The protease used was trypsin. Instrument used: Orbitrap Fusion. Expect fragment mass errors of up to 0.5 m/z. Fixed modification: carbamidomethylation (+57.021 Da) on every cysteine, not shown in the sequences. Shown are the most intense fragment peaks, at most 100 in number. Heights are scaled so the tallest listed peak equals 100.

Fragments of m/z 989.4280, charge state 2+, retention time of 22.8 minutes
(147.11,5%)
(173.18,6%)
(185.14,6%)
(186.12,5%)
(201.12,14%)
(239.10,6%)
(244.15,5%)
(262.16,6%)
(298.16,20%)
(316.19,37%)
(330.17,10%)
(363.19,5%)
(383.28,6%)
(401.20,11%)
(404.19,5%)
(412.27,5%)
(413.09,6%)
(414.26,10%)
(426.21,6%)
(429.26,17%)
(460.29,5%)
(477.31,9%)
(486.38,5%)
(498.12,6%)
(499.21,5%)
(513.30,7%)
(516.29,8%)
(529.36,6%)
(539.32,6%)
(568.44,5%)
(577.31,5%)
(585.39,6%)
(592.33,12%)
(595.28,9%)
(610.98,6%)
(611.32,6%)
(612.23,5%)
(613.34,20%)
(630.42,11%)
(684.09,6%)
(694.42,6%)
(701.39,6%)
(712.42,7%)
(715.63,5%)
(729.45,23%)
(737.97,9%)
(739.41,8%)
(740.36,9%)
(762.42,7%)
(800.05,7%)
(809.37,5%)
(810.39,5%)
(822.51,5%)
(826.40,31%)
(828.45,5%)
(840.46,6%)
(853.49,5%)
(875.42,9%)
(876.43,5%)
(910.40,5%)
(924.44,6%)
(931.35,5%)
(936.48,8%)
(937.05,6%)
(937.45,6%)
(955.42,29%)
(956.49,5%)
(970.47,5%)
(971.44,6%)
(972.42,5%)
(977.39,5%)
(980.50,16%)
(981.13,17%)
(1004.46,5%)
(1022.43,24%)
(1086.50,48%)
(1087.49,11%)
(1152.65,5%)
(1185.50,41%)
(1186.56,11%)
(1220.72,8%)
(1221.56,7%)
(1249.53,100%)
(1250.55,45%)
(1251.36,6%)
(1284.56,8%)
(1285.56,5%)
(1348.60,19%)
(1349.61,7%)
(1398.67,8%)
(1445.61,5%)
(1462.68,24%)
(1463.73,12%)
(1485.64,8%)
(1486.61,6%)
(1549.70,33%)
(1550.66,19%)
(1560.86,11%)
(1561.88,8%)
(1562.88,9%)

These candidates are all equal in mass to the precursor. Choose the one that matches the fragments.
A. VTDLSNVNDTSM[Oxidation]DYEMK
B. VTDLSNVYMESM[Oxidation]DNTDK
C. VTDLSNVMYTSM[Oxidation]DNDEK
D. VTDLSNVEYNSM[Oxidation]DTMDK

Option B.

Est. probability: 99%
Fragment annotation:
mz,ion
147.11,y1
173.18,a2
201.12,b2
244.15,y2-H2O
262.16,y2
298.16,b3-H2O
316.19,b3
363.19,y3
429.26,b4
460.29,y4-NH3
477.31,y4
516.29,b5
592.33,y5
613.34,b6-NH3
630.42,b6
701.39,a7
712.42,b7-NH3
729.45,b7
739.41,y6
809.37,y7-NH3
826.40,y7
875.42,b8-NH3
876.43,b8-NH3 isotope
955.42,y8
956.49,y8 isotope
980.50,precursor-H2O++
1086.50,y9
1087.49,y9 isotope
1152.65,b10
1249.53,y10
1250.55,y10 isotope
1348.60,y11
1349.61,y11 isotope
1445.61,y12-NH3
1462.68,y12
1463.73,y12 isotope
1549.70,y13
1550.66,y13 isotope